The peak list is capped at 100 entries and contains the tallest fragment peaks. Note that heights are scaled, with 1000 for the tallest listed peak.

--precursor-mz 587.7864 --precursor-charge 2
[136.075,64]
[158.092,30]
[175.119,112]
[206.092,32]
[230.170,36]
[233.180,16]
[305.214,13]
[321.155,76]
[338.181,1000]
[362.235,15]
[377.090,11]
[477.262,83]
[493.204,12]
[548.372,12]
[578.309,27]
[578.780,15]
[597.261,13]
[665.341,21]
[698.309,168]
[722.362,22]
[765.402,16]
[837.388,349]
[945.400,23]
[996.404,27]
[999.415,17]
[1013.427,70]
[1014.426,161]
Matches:
#1 (+304.21)-GDTSGDYR [99%]
Modifications: a TMTpro tag on the N-terminus; Elemental formula: C42[13C]7H76N12[15N]2O19; Calculated mass: 1173.5587 Da; Precursor mass error: -0.4 ppm; Intensity explained: 83%; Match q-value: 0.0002; Precursor neutral mass: 1173.558 Da
Assignments:
m/z 175.119: y1 +R
m/z 338.181: y2 +Y
m/z 597.261: y5 +SGD
m/z 698.309: y6 +T
m/z 362.235: b1 +(+304.21)-G
m/z 477.262: b2 +D
m/z 578.309: b3 +T
m/z 665.341: b4 +S
m/z 722.362: b5 +G
m/z 837.388: b6 +D
m/z 158.092: y1-17
m/z 321.155: y2-17
m/z 493.204: y4-17
m/z 578.780: prec-18^2
m/z 136.075: immonium Y
m/z 305.214: cleaved tag

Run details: The sample under study is from Mus musculus. Experimental condition: strain: C57BL/6J; genotype: wild type; mixed in run: ages 6, 15, 24 and 30 months. The proteins underwent trypsin digestion. Note that the instrument was Orbitrap Fusion Lumos.